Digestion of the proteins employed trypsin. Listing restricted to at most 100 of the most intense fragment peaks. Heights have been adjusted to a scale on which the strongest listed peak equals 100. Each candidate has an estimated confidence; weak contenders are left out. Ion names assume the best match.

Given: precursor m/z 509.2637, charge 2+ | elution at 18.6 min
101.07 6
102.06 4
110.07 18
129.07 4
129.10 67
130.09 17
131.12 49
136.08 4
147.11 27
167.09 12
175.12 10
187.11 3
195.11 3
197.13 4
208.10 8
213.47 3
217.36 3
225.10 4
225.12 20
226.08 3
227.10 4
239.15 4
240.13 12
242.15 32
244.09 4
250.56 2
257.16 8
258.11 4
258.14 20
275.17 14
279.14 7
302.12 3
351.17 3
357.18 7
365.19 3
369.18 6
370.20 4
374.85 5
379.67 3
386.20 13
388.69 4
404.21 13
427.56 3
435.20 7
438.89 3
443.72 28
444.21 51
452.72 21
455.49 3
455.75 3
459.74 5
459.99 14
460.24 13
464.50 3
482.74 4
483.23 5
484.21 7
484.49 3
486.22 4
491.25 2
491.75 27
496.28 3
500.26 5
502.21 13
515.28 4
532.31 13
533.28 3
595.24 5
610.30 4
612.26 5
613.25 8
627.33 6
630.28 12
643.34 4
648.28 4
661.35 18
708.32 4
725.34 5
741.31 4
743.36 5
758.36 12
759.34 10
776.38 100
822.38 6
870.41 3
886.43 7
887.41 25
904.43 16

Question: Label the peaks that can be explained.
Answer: 147.11 (y1), 275.17 (y2), 404.21 (y3), 532.31 (y4), 661.35 (y5), 776.38 (y6), 388.69 (y6++), 904.43 (y7), 452.72 (y7++), 242.15 (b2), 357.18 (b3), 486.22 (b4), 743.36 (b6), 129.10 (y1-H2O), 130.09 (y1-NH3), 257.16 (y2-H2O), 258.14 (y2-NH3), 386.20 (y3-H2O), 515.28 (y4-NH3), 643.34 (y5-H2O), 758.36 (y6-H2O), 886.43 (y7-H2O), 887.41 (y7-NH3), 443.72 (y7-H2O++), 444.21 (y7-NH3++), 225.12 (b2-NH3), 725.34 (b6-H2O), 500.26 (prec-H2O++), 244.09 (internal QD), 502.21 (internal DEKE), 101.07 (immonium Q), 102.06 (immonium E)

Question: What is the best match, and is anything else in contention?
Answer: LQDEKEQK, very high, 99%

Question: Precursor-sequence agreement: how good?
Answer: The m/z calculates to 509.2642, so the error is -1.0 ppm.